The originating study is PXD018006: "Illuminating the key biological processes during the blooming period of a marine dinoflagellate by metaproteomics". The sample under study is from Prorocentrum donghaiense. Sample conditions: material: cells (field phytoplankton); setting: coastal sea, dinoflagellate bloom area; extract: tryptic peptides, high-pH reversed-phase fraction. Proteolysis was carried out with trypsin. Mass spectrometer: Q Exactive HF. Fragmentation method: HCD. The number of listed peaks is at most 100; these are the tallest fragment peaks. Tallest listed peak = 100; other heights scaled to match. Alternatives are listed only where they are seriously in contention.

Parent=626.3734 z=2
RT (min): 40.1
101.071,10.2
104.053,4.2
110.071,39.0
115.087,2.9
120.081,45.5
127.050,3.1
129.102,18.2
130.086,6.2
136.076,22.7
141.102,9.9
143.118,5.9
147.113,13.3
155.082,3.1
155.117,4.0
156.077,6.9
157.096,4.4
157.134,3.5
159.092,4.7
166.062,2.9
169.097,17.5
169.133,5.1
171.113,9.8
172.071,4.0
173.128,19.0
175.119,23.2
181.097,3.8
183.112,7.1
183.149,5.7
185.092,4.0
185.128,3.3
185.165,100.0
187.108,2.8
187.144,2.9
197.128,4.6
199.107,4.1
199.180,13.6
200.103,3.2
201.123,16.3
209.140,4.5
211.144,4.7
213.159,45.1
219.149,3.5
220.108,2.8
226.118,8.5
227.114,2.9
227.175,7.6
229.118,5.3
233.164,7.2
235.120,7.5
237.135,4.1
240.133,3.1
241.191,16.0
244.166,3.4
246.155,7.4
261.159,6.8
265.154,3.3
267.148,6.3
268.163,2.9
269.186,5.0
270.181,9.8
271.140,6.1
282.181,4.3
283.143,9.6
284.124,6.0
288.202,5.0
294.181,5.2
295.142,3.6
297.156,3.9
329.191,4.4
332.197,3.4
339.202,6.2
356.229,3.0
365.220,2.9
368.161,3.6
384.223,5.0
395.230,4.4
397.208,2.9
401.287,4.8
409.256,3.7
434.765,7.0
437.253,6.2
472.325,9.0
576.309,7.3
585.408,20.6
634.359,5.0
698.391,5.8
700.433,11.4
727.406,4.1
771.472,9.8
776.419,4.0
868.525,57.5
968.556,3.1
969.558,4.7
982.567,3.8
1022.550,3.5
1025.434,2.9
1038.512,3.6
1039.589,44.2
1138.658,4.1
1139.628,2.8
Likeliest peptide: IVGNPADLALIR
Certainty: near certain
Mods: none | Elemental formula: C56H98N16O16 | Theoretical neutral mass: 1250.7347 Da | Mass error: -1.9 ppm | Share of listed intensity explained: 40% | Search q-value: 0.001 | Observed mass: 1250.732 Da | Peptide ends: one end was not made by the enzyme | Order not fixed by the main ion series: none
Marked peaks:
* 185.165 = a2
* 868.525 = y8
* 213.159 = b2
* 1039.589 = y10
* 175.119 = y1
* 585.408 = y5
* 700.433 = y6
* 270.181 = b3
* 771.472 = y7
* 472.325 = y4
* 434.765 = y8(2+)
* 271.140 = internal VGN
* 284.124 = internal PAD
* 288.202 = y2
* 384.223 = b4
* 401.287 = y3
* 1138.658 = y11
* 982.567 = y9
* 356.229 = a4
* 397.208 = internal PADL